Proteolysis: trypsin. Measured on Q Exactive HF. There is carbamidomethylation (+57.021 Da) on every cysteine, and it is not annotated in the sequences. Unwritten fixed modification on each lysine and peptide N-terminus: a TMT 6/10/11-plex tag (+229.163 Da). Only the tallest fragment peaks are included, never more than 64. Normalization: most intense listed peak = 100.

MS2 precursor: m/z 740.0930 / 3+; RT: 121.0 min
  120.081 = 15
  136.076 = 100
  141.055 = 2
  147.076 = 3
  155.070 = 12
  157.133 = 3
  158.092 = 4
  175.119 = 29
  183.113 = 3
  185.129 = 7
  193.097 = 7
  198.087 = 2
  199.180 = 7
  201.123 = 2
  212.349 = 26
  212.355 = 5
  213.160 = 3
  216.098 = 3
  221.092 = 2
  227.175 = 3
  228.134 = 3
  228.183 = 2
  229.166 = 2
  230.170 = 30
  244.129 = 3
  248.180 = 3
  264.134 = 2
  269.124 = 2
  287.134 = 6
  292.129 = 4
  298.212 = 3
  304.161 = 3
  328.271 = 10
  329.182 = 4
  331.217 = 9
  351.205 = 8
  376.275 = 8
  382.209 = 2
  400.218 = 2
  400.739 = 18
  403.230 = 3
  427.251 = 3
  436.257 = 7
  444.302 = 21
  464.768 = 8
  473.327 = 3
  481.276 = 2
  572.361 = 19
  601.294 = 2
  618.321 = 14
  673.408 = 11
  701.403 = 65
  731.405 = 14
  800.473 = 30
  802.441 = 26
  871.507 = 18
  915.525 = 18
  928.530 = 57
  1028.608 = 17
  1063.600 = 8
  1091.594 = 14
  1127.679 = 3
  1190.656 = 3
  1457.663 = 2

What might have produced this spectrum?
1) TIQEVAGYVLIALNTVER (secure)

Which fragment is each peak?
175.119: y1+, 304.161: y2+, 403.230: y3+, 618.321: y5+, 731.405: y6+, 802.441: y7+, 915.525: y8+, 1028.608: y9+, 1127.679: y10+, 331.217: b1+, 444.302: b2+, 572.361: b3+, 701.403: b4+, 800.473: b5+, 871.507: b6+, 928.530: b7+, 1091.594: b8+, 1190.656: b9+, 158.092: y1-NH3+, 287.134: y2-NH3+, 244.129: y4-NH3++, 601.294: y5-NH3+, 673.408: a4+, 1063.600: a8+, 157.133: int IA-CO, 183.113: int TV-H2O, 185.129: int IA, 193.097: int GY-CO, 198.087: int NT-H2O, 199.180: int LI-CO, 201.123: int TV, 213.160: int VL, 216.098: int NT, 221.092: int GY, 227.175: int LI, 228.134: int LN, 292.129: int AGY, 298.212: int LIA, 329.182: int LNT, 400.218: int ALNT, 136.076: Y immonium, 230.170: whole tag

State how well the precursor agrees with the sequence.
The m/z calculates to 740.0930, so the error is 0.0 ppm.

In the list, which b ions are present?
b1, b2, b3, b4, b5, b6, b7, b8 and b9.

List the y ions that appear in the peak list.
y1, y2, y3, y5, y6, y7, y8, y9 and y10.